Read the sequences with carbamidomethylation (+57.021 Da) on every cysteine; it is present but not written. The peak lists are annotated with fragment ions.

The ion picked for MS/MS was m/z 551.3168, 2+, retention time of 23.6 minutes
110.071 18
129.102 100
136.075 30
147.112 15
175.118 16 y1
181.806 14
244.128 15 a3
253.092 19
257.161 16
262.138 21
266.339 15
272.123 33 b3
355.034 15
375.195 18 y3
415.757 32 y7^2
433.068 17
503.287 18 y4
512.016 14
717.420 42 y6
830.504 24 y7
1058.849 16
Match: DGVLTIKAER, probability 0.99
Mods: none | Calculated mass: 1100.6190 Da | Error: +0.1 ppm | Backbone bonds with an ion: 5 of 9 | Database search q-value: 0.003 | Measured neutral mass: 1100.619 Da | Order taken from the database: D1-V3, T5-I6, A8-E9

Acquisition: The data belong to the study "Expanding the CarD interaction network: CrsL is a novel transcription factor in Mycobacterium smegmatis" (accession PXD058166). Derived from Mycolicibacterium smegmatis. Sample conditions: material: cells; genotype: CarD-FLAG; treatment: anhydrotetracycline induction; dose: 1 ng/mL anhydrotetracycline; time: stationary phase (24 h); medium: Middlebrook 7H9 with 0.2% glycerol and 0.05% Tween 80; extract: anti-FLAG immunoprecipitation eluate. The proteins underwent trypsin digestion. Spectra from Orbitrap Fusion Lumos, fragmentation method HCD.